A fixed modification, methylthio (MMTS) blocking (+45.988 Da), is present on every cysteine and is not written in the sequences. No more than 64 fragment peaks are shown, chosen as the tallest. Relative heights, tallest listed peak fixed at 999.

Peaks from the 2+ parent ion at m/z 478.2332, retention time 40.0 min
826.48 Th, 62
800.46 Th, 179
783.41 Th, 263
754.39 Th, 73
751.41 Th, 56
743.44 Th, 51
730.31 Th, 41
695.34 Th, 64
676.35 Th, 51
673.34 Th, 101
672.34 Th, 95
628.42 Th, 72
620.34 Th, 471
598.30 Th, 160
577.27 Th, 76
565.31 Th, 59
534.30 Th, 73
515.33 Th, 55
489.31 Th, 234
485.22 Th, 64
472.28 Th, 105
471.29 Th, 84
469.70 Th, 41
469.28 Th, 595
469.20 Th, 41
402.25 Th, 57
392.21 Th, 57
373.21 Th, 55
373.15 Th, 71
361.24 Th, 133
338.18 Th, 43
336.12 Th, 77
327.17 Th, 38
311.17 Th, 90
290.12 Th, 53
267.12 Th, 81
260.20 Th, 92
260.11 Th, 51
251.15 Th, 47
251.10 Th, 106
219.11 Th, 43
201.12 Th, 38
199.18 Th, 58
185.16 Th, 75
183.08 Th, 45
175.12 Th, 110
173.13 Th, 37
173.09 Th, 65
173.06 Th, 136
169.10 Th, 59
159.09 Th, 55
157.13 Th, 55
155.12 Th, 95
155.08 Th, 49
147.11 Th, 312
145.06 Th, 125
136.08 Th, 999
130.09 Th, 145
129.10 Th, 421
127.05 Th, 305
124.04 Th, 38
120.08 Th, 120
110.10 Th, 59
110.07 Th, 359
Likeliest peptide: GDYMQTLK (confidence 99%)
Monoisotopic mass: 954.4481 Da
Intensity explained: 46%
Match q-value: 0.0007
Neutral mass: 954.452 Da
Order not fixed by the main ion series: G1-D2
Fragment matches:
826.48 Th, 62 [unassigned]
800.46 Th, 179 [unassigned]
783.41 Th, 263 [y6]
754.39 Th, 73 [unassigned]
751.41 Th, 56 [unassigned]
743.44 Th, 51 [unassigned]
730.31 Th, 41 [unassigned]
695.34 Th, 64 [unassigned]
676.35 Th, 51 [unassigned]
673.34 Th, 101 [unassigned]
672.34 Th, 95 [unassigned]
628.42 Th, 72 [unassigned]
620.34 Th, 471 [y5]
598.30 Th, 160 [unassigned]
577.27 Th, 76 [unassigned]
565.31 Th, 59 [unassigned]
534.30 Th, 73 [unassigned]
515.33 Th, 55 [unassigned]
489.31 Th, 234 [y4]
485.22 Th, 64 [unassigned]
472.28 Th, 105 [y4-NH3]
471.29 Th, 84 [y4-H2O]
469.70 Th, 41 [unassigned]
469.28 Th, 595 [unassigned]
469.20 Th, 41 [unassigned]
402.25 Th, 57 [unassigned]
392.21 Th, 57 [y6++]
373.21 Th, 55 [unassigned]
373.15 Th, 71 [unassigned]
361.24 Th, 133 [y3]
338.18 Th, 43 [unassigned]
336.12 Th, 77 [b3]
327.17 Th, 38 [unassigned]
311.17 Th, 90 [unassigned]
290.12 Th, 53 [unassigned]
267.12 Th, 81 [unassigned]
260.20 Th, 92 [y2]
260.11 Th, 51 [int. MQ]
251.15 Th, 47 [unassigned]
251.10 Th, 106 [unassigned]
219.11 Th, 43 [unassigned]
201.12 Th, 38 [unassigned]
199.18 Th, 58 [unassigned]
185.16 Th, 75 [unassigned]
183.08 Th, 45 [unassigned]
175.12 Th, 110 [unassigned]
173.13 Th, 37 [unassigned]
173.09 Th, 65 [unassigned]
173.06 Th, 136 [b2]
169.10 Th, 59 [unassigned]
159.09 Th, 55 [unassigned]
157.13 Th, 55 [unassigned]
155.12 Th, 95 [unassigned]
155.08 Th, 49 [unassigned]
147.11 Th, 312 [y1]
145.06 Th, 125 [a2]
136.08 Th, 999 [imm(Y)]
130.09 Th, 145 [y1-NH3]
129.10 Th, 421 [y1-H2O]
127.05 Th, 305 [unassigned]
124.04 Th, 38 [unassigned]
120.08 Th, 120 [unassigned]
110.10 Th, 59 [unassigned]
110.07 Th, 359 [unassigned]

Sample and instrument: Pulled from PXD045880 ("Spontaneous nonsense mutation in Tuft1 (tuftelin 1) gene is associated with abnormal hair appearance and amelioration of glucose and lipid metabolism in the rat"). The sample analysed here came from Rattus norvegicus. The sample: strain: BXH6 recombinant inbred; material: liver; genotype: wild type. The enzyme used for digestion was trypsin. Fragmentation: HCD; instrument: Orbitrap Exploris 480.